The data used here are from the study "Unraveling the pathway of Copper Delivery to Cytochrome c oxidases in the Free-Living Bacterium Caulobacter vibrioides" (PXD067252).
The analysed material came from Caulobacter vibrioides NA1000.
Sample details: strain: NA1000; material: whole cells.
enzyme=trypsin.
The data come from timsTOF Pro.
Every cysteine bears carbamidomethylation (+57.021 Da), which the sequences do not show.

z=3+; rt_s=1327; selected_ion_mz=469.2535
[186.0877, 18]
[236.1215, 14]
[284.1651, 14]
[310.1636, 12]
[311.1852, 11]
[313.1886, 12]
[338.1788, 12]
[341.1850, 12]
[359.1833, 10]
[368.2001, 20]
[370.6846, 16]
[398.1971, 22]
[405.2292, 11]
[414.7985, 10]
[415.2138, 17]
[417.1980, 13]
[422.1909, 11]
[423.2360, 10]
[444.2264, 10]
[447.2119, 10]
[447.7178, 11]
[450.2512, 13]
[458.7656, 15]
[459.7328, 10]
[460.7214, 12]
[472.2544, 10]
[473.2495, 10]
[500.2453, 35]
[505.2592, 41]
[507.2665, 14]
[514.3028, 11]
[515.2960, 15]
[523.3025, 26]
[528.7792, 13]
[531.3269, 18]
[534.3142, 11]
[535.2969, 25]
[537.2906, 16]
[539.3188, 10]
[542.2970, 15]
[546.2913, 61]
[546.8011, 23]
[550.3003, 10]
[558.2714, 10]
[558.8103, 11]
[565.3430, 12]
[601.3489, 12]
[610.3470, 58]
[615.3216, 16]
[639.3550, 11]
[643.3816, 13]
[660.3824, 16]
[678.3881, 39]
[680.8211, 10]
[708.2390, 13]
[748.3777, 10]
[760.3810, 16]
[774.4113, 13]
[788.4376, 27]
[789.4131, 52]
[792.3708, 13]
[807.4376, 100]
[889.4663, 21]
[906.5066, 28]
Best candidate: DAKGGAVEFRVEK
How sure: very high, 99%
PTMs: none; Error: +1.8 ppm; Share of listed intensity explained: 43%; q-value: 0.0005; From protein: Large ribosomal subunit protein uL1 (rplA, B8H0P3); Species: Caulobacter vibrioides; Observed mass: 1404.739 Da; Residues the ladder does not order: D1-A2, G4-A6, R10-K13
Assigned peaks: y6+ 807.4376, y10++ 546.2913, y11++ 610.3470, y6-H2O+ 789.4131, y5+ 678.3881, b6+ 500.2453, y7+ 906.5066, y7-NH3+ 889.4663, internal-GGA 186.0877, y4+ 531.3269, y5-H2O+ 660.3824, y10-H2O++ 537.2906, b10-H2O++ 507.2665, y11-H2O++ 601.3489, y4-NH3+ 514.3028, a6+ 472.2544